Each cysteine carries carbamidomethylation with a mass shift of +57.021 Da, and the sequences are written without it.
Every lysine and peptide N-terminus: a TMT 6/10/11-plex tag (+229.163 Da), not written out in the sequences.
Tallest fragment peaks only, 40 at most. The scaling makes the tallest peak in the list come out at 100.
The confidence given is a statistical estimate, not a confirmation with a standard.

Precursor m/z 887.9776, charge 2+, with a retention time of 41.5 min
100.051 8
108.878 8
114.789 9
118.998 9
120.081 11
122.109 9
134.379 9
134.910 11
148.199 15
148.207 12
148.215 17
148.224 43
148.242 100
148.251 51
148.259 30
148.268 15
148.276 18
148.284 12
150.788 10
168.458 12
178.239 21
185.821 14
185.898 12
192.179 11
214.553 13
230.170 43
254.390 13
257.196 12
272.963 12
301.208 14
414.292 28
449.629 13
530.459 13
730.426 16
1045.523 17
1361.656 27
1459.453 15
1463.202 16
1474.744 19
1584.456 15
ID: ALASSAPNLQTETSR
Est. probability: 0.60
Next best: -
Peak assignments:
100.051 8 none
108.878 8 none
114.789 9 none
118.998 9 none
120.081 11 none
122.109 9 none
134.379 9 none
134.910 11 none
148.199 15 none
148.207 12 none
148.215 17 none
148.224 43 none
148.242 100 none
148.251 51 none
148.259 30 none
148.268 15 none
148.276 18 none
148.284 12 none
150.788 10 none
168.458 12 none
178.239 21 none
185.821 14 none
185.898 12 none
192.179 11 none
214.553 13 none
230.170 43 intact tag
254.390 13 none
257.196 12 none
272.963 12 none
301.208 14 b(1)
414.292 28 b(2)
449.629 13 none
530.459 13 none
730.426 16 b(6)
1045.523 17 y(9)
1361.656 27 y(13)
1459.453 15 none
1463.202 16 none
1474.744 19 y(14)
1584.456 15 none

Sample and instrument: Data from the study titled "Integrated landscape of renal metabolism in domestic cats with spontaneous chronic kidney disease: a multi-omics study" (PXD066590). Taxon: Felis catus. Experimental condition: material: kidney medulla. Enzymatic digestion was performed using trypsin. Data were collected on Orbitrap Fusion Lumos.